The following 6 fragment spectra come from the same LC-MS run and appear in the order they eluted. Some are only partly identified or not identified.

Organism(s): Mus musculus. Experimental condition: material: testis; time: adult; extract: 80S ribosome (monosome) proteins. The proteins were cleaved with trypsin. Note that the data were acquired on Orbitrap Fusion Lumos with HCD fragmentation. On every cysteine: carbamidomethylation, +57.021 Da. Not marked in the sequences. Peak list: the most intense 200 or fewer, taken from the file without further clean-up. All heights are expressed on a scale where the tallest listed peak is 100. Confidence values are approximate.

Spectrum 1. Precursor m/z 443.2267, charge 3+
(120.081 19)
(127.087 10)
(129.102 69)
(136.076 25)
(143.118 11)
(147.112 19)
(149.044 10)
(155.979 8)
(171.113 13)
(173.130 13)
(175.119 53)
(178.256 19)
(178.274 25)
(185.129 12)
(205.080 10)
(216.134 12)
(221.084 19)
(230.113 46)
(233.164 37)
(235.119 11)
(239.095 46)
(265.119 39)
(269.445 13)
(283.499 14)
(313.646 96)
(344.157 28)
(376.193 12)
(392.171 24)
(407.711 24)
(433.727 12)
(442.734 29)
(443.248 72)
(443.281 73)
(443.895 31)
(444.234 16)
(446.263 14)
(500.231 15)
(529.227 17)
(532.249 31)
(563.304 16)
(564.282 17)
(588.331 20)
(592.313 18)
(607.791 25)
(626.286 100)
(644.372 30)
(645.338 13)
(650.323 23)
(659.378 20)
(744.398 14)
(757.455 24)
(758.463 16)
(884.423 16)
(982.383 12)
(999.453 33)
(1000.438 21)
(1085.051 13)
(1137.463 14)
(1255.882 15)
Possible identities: {"LSKDAYSEMKR": 0.98}
Modified residues: none
Formula: C56H94N16O19S
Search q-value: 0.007
Residues whose order the peaks leave open: A5-Y6, E8-K10
What each peak is:
imm Y	136.08
a2	173.13
y1	175.12
y8(2+)	500.23
y4	563.30
y9(2+)	564.28
y10(2+)	607.79
y5	650.32
y7	884.42
y8	999.45

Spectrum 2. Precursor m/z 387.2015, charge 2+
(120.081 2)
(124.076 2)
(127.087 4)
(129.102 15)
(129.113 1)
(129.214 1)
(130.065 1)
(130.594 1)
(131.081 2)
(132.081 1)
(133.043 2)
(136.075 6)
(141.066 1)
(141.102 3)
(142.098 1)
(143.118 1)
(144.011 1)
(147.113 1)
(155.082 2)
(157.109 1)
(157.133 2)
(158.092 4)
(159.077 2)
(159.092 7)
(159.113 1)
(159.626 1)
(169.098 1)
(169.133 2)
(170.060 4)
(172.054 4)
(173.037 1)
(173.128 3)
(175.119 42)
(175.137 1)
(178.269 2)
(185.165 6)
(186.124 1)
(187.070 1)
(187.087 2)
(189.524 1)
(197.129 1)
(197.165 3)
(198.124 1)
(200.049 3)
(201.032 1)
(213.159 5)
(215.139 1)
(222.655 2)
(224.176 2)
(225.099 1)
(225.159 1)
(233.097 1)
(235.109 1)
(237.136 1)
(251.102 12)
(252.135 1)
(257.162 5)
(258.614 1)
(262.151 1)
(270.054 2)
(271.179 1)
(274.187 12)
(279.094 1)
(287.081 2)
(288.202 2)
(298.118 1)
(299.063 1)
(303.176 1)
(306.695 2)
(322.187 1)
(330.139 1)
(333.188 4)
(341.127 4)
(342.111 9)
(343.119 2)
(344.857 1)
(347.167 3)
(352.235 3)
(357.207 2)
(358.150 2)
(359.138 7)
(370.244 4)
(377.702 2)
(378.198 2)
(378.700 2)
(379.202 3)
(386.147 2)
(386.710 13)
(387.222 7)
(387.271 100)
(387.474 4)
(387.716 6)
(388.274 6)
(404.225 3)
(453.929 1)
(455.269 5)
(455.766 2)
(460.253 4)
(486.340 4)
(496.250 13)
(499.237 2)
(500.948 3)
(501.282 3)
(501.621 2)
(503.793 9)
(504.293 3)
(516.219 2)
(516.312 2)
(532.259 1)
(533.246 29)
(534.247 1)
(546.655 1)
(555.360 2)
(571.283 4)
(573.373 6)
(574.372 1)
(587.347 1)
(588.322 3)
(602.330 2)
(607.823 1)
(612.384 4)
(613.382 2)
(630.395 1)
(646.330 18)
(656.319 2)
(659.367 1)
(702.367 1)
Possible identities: not identified

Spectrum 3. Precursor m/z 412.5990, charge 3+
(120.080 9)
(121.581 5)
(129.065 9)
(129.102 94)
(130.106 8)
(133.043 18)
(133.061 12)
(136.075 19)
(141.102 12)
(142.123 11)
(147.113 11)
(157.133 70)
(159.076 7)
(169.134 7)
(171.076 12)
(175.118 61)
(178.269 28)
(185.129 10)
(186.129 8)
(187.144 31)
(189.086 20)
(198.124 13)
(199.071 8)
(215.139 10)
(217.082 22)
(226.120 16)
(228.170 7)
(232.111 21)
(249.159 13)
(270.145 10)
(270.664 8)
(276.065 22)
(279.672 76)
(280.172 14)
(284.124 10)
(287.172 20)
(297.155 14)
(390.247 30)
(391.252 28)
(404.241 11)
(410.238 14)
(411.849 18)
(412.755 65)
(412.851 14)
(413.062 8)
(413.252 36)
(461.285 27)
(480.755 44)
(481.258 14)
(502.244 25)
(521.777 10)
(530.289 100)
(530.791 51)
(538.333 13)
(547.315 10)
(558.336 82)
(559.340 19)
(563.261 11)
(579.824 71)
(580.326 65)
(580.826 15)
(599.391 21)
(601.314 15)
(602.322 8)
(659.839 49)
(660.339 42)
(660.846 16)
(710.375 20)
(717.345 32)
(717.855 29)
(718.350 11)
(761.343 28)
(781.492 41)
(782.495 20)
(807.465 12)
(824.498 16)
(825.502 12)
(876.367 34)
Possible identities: none found

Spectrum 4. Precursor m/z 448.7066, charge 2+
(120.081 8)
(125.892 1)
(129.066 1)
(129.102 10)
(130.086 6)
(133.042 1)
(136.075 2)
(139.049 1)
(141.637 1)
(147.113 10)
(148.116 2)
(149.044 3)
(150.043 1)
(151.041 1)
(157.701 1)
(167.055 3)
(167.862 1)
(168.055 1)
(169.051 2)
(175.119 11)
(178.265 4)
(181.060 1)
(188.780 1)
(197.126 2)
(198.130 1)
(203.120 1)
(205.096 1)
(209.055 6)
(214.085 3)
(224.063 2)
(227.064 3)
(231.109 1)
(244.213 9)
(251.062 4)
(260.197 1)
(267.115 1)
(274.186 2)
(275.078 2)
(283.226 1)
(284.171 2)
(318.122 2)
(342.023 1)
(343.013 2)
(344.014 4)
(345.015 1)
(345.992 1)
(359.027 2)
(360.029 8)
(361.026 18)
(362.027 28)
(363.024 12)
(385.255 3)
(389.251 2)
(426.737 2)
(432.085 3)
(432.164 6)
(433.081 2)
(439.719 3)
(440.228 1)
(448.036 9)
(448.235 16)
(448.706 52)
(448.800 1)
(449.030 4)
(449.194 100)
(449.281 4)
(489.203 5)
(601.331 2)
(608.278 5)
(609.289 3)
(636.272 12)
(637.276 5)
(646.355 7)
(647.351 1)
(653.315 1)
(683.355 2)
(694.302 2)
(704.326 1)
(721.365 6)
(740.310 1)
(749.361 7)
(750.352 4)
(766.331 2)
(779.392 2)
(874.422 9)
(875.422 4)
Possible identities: unidentified

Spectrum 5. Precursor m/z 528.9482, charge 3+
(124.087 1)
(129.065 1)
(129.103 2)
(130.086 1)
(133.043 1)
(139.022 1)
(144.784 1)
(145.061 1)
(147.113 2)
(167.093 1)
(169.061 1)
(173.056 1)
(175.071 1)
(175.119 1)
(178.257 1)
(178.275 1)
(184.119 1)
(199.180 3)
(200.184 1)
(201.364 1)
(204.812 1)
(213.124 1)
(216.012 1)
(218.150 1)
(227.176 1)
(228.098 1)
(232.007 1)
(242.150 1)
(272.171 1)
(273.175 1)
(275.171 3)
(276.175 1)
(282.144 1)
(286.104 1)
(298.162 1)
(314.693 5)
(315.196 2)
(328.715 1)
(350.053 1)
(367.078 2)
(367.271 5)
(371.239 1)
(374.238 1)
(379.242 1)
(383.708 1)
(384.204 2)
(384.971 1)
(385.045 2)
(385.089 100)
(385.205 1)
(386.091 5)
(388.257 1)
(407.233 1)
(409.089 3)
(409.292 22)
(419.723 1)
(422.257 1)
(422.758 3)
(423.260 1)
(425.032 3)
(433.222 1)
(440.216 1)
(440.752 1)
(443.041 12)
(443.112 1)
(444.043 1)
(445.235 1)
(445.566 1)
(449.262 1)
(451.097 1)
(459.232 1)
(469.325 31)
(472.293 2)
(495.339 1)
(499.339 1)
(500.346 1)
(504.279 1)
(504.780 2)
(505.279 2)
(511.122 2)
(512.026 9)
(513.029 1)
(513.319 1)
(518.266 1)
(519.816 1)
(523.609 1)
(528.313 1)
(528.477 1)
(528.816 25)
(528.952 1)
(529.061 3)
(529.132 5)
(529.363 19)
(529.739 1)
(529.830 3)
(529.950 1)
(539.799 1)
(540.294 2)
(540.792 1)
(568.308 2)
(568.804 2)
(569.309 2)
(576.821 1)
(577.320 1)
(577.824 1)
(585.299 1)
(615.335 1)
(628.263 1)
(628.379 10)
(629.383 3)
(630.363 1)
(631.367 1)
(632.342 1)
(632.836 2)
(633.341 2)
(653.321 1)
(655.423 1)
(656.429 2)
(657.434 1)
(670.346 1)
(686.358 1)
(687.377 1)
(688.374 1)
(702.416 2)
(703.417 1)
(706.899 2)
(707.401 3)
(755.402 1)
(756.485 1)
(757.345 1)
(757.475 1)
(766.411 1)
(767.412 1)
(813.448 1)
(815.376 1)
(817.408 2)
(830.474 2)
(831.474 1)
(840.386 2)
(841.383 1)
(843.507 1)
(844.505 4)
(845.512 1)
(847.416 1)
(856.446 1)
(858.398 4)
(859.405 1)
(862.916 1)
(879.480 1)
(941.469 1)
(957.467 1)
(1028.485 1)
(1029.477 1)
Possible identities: no reliable match

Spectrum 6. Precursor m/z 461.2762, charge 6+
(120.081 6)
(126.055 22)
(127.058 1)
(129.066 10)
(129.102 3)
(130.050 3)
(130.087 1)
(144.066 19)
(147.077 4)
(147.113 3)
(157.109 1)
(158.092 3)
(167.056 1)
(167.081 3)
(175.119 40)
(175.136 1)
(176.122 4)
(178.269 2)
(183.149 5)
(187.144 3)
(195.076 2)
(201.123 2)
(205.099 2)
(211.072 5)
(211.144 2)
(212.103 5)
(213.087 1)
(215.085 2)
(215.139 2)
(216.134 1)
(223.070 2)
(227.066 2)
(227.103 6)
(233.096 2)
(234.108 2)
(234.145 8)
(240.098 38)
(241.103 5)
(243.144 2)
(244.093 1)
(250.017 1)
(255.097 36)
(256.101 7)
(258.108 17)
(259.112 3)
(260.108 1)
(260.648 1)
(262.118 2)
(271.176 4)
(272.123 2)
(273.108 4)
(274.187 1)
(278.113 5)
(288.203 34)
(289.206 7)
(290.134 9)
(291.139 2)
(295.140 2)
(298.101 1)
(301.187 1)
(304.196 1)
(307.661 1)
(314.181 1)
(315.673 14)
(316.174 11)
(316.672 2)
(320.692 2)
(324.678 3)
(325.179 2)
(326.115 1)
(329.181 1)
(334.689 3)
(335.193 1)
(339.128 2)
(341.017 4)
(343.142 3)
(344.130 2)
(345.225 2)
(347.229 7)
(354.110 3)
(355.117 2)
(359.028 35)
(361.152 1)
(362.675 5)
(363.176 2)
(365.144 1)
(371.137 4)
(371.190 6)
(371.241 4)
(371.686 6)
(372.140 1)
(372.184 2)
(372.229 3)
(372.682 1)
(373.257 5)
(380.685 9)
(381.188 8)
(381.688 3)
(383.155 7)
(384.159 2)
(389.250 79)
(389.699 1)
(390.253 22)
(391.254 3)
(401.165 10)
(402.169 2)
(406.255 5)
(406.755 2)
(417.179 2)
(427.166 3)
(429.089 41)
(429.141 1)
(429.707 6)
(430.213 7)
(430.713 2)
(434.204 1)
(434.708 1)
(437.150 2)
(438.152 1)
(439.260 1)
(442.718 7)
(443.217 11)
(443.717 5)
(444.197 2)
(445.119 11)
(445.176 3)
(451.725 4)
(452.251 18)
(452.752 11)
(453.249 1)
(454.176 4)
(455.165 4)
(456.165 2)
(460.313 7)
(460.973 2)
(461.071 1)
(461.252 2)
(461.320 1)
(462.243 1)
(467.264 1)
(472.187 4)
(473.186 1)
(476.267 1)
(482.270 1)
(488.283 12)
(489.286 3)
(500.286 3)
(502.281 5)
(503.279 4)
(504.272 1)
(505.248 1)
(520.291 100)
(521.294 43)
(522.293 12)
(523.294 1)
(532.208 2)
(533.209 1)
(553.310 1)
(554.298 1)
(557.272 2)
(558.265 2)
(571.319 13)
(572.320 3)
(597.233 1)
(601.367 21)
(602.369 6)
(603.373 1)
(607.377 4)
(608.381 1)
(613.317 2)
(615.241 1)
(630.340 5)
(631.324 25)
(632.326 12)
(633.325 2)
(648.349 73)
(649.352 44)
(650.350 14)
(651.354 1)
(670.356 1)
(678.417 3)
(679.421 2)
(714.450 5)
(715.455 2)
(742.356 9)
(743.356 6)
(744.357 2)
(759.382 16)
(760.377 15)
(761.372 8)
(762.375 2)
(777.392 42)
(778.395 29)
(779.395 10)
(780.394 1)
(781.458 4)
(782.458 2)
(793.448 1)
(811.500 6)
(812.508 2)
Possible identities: no peptide assigned